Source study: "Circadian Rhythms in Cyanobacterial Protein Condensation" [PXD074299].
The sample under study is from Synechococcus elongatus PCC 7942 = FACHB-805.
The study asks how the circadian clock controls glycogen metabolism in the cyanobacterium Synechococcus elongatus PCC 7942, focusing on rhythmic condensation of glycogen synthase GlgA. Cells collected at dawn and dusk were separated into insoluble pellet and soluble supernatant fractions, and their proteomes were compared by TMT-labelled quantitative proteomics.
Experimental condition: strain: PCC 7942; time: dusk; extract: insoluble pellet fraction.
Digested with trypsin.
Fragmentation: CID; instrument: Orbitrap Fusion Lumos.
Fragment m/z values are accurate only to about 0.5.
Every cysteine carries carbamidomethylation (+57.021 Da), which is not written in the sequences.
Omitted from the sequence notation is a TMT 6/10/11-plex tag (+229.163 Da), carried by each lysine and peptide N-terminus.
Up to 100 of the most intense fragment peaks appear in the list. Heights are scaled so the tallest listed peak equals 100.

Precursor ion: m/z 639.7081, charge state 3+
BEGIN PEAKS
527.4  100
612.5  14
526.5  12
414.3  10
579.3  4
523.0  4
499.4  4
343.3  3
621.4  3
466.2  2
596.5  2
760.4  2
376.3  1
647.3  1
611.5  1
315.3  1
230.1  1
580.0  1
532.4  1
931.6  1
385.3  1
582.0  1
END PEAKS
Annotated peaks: y5 = 647.3 | y6 +L = 760.4 | b7 = 931.6 | b7++ = 466.2 | b8++ +I = 523.0 | b9++ +L = 579.3
Top candidate: GIPSYIAILLDM(+15.99)PLR [90%]
Calculated monoisotopic mass: 1916.1008 Da; Mass error: +0.9 ppm; Intensity explained: 9%; Precursor neutral mass: 1916.102 Da; Order not shown by the fragments: G1-A7, D11-R15